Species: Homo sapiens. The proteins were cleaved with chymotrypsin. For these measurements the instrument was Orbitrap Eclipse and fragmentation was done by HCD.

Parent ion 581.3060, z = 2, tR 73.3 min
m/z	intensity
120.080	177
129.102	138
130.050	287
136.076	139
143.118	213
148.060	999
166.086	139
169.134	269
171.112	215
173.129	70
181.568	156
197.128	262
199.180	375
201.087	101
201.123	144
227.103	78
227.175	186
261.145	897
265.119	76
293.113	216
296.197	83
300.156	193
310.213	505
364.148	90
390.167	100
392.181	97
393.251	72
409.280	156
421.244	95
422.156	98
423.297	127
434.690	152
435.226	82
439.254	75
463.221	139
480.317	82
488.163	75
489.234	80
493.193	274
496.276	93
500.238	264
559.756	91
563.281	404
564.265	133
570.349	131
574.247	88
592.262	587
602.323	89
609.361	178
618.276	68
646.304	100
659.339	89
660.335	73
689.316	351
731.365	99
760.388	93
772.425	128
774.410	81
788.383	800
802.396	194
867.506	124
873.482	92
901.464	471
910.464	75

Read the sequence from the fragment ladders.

The neutral mass calculated from the precursor m/z 581.3060 and charge 2+ is 1160.597 Da.

y ladder, read from the C-terminal end, beginning with water plus a proton (19.018):
y1 148.060: +129.042 = E
y2 261.145: +113.085 = L/I
y 570.349: +309.204 = unidentified residues
Final y -> MH+: 591.26 = unidentified residues

The b series goes from the N-terminus, and its starting value is a proton (1.007):
b2 171.112: +170.105 = a mass that would fit A + V, or G + L/I
b3 300.156: +129.044 = E
b4 463.221: +163.065 = Y
b5 592.262: +129.041 = E
b6 689.316: +97.054 = P
b7 788.383: +99.067 = V
b8 901.464: +113.081 = L/I
The gap from the last b ion to the whole peptide (MH+, less water) is 242.13, which corresponds to a mass that would fit E + L/I, or K + N

What the steps support is [170.105 Da]EYEPVLLE; they leave the rest open. Each L may be isoleucine.

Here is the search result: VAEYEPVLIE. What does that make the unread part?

- VA: calculated 170.106, observed 170.105
The peptide's calculated mass is 1160.597 Da.

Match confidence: 0.99
Peak identities:
130.050: y1-H2O
136.076: Imm-Y
143.118: a2
148.060: y1
169.134: internal PV-CO
171.112: b2
197.128: internal PV
199.180: internal LI-CO
201.087: internal AE
227.103: internal EP
227.175: internal LI
261.145: y2
265.119: internal EY-CO
293.113: internal EY
300.156: b3
310.213: internal PVL
364.148: internal AEY
390.167: internal YEP
422.156: internal EYE
423.297: internal PVLI
435.226: a4
439.254: internal EPVL
463.221: b4
489.234: internal YEPV
493.193: internal AEYE
564.265: a5
570.349: y5
574.247: b5-H2O
592.262: b5
689.316: b6
760.388: a7
788.383: b7
901.464: b8